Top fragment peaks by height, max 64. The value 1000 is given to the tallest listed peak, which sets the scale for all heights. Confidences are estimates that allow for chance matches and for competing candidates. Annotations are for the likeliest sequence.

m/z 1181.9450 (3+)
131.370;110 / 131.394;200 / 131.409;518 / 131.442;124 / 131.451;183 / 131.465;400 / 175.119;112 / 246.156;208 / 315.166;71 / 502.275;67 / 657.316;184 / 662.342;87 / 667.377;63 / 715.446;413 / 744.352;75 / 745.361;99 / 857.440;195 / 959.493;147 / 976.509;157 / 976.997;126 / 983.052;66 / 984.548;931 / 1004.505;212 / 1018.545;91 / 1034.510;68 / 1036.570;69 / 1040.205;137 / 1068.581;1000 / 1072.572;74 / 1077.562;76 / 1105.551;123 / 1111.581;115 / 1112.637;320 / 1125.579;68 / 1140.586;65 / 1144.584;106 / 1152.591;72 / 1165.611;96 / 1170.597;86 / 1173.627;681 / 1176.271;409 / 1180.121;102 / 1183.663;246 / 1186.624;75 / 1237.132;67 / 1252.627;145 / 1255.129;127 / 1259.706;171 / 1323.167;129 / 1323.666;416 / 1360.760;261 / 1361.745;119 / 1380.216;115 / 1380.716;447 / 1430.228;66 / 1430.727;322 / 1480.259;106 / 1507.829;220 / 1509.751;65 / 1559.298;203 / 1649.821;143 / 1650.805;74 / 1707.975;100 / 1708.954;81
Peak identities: y1 = 175.119; b4 = 315.166; y4 = 502.275; y11++ = 662.342; b8-H2O = 667.377; y6 = 745.361; y8 = 959.493; y17++ = 976.509; b11 = 1036.570; y9 = 1072.572; b23-H2O++ = 1170.597; p-NH3+++ = 1176.271; y10 = 1186.624; y23++ = 1323.167; y11 = 1323.666; y25++ = 1430.228; y13 = 1509.751; y30-H2O++ = 1649.821
Candidate: IGGSIGTVTLHNDIVDSQKVADHNITINEAQQR (fairly high, 90%)
PTMs: none | Elemental formula: C149H247N47O53 | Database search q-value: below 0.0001 | Source protein: Membrane protein insertase YidC (yidC, B2URJ4) | Residues: 99-131 | Organism: Akkermansia muciniphila | Residues the ladder does not order: I1-S4, I5-V8, T9-L10, N12-D16, S17-V20, A21-D22, T26-I27, N28-E29, A30-Q32
Likely interfering peptide: IDGNKESLFTFKPGDVKLEAR, 2+, precursor 1182.63. Ions: y2 = 246.156; y6 = 715.446; b7 = 744.352; b8 = 857.440; y9 = 984.548; b9 = 1004.505; b10 = 1105.551; b11 = 1252.627; y12 = 1360.760; b12 = 1380.716; y13 = 1507.829

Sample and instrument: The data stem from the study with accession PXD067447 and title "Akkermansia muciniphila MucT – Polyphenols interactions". Species: Akkermansia muciniphila ATCC BAA-835. The sample: strain: MucT (ATCC BAA-835); material: cells; medium: basal medium; treatment: vehicle control; time: 21 h. The protease used was trypsin. MS2 spectra: HCD, acquired on Orbitrap Exploris 480.